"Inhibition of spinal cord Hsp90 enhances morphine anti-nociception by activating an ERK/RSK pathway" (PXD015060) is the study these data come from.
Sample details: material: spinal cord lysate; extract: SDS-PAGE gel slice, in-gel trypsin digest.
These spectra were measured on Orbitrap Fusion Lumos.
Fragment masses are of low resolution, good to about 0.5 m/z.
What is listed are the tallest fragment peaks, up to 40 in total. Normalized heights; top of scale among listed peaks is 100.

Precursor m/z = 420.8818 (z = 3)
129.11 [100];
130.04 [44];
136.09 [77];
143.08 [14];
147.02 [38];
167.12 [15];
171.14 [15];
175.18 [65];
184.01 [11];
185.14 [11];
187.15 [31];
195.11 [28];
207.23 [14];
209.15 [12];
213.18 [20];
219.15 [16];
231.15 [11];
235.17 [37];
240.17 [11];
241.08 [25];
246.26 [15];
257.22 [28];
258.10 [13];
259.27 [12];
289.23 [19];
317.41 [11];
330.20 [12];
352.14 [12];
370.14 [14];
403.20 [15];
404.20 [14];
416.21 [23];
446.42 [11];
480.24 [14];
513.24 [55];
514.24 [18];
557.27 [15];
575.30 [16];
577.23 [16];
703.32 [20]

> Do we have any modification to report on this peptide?
Negative.

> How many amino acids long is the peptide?
It has 11 residues.

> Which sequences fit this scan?
EEEAVKEEAVK
Estimated probability: 90%
Close rivals: [+42.0106]-SAGGDFGNPLRK (5%)
The fragments do not clearly separate these candidates.

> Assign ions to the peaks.
129.11 [y1-H2O] | 147.02 [y1] | 231.15 [a2] | 235.17 [y6^3] | 241.08 [b2-H2O] | 246.26 [y2] | 352.14 [y6^2] | 370.14 [b3-H2O] | 446.42 [y4] | 575.30 [y5] | 703.32 [y6]

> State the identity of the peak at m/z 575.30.
Ion y5 is the peak at m/z 575.30: the last 5 residues (EEAVK), charge 1+.